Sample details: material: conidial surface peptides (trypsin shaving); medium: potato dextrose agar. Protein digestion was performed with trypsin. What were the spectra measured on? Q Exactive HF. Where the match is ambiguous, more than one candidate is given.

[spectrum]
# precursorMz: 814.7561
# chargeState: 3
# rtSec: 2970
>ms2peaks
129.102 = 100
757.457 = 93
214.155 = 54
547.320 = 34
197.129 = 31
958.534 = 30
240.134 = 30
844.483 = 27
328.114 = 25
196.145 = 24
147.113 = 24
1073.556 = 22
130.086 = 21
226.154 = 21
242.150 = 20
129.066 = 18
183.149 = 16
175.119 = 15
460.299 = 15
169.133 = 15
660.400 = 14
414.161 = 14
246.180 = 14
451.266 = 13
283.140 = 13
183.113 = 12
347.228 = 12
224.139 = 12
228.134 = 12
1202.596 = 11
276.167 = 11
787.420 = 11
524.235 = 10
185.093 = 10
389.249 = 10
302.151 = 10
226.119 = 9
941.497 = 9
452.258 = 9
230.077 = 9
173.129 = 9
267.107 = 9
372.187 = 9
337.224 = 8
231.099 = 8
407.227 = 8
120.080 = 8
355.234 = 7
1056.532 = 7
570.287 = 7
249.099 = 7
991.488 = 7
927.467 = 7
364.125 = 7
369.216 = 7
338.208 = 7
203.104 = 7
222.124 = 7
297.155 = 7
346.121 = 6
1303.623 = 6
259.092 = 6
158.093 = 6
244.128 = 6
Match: QILNPKSEQTTEDNSPLSAITR
Confidence in the match: 99%
Mass error: +2.7 ppm
Matched intensity: 48%
Backbone bonds with an ion: 12 of 21
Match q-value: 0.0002
Measured neutral mass: 2441.246 Da
Residues the ladder does not order: Q1-I2, N4-T11, S18-A19
Fragment matches: 158.093: y1-NH3; 175.119: y1; 185.093: int(SP); 203.104: int(TT); 214.155: a2; 224.139: b2-H2O; 226.154: int(PK); 228.134: int(LN); 230.077: int(DN); 231.099: int(TE); 242.150: b2; 276.167: y2; 337.224: b3-H2O; 338.208: b3-NH3; 355.234: b3; 389.249: y3; 414.161: int(DNSP); 451.266: b4-H2O; 547.320: y5; 570.287: int(PKSEQ); 660.400: y6; 757.457: y7; 844.483: y8; 941.497: y9-NH3; 958.534: y9; 1056.532: y10-NH3; 1073.556: y10; 1202.596: y11